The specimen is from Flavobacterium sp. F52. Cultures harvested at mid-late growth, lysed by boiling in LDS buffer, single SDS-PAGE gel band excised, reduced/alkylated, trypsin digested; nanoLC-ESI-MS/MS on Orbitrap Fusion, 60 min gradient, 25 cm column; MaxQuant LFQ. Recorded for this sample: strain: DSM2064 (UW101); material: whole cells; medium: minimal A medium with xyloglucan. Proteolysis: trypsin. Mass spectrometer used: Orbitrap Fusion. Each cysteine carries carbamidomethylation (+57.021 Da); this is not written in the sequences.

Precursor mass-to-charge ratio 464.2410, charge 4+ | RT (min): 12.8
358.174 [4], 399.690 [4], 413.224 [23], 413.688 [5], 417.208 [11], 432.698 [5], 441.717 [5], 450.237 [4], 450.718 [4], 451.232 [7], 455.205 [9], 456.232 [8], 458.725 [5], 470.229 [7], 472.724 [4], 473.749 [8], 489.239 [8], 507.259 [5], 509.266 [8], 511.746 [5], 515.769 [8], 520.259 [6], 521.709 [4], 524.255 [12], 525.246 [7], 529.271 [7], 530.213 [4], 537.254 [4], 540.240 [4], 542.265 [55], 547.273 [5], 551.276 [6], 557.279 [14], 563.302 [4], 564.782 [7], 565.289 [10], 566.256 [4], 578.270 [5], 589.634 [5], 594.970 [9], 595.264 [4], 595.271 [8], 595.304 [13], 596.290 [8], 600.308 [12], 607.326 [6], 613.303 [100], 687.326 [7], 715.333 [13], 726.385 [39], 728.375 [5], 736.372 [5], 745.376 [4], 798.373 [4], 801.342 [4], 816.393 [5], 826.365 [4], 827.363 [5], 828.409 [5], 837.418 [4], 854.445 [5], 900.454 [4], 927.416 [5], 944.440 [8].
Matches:
  ALADREKDTQIAETHR (99%)
Mods: none; Molecular formula: C76H128N26O28; Mass error: -2.3 ppm; Backbone bonds with an ion: 7 of 15; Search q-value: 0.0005; Neutral mass: 1852.935 Da; Residues the ladder does not order: A3-T9, T14-R16
Assigned peaks: {"613.303": "y5", "542.265": "y4", "726.385": "y6", "413.224": "y3", "557.279": "y14+++", "595.304": "y15+++ isotope", "524.255": "y4-H2O", "594.970": "y15+++", "564.782": "b10++", "529.271": "internal DREK", "441.717": "b8-NH3++", "854.445": "y7", "837.418": "y7-NH3"}